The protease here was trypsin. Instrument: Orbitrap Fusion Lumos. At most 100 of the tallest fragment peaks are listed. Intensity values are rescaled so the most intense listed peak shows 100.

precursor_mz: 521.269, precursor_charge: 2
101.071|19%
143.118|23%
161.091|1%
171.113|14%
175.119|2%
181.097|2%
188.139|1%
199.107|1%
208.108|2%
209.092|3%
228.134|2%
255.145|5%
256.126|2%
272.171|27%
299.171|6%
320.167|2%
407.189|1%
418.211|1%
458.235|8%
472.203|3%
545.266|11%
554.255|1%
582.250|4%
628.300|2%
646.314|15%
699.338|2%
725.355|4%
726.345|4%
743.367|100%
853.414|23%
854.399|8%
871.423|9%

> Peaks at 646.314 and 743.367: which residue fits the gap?
Difference 97.053, in line with proline (P) (residue mass 97.053).

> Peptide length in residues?
Peptide length = 10 residues.

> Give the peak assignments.
m/z 175.119: y1 +R
m/z 272.171: y2 +P
m/z 458.235: y4 +GE
m/z 545.266: y5 +S
m/z 646.314: y6 +T
m/z 743.367: y7 +P
m/z 871.423: y8 +Q
m/z 171.113: b2 +AV
m/z 299.171: b3 +Q
m/z 255.145: y2-NH3
m/z 628.300: y6-H2O
m/z 725.355: y7-H2O
m/z 726.345: y7-NH3
m/z 853.414: y8-H2O
m/z 854.399: y8-NH3
m/z 143.118: a2
m/z 181.097: internal PT-H2O
m/z 199.107: internal PT
m/z 228.134: internal VQ
m/z 472.203: internal PTSGE
m/z 101.071: Imm-Q

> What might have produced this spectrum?
AVQPTSGEPR [firm, 99%]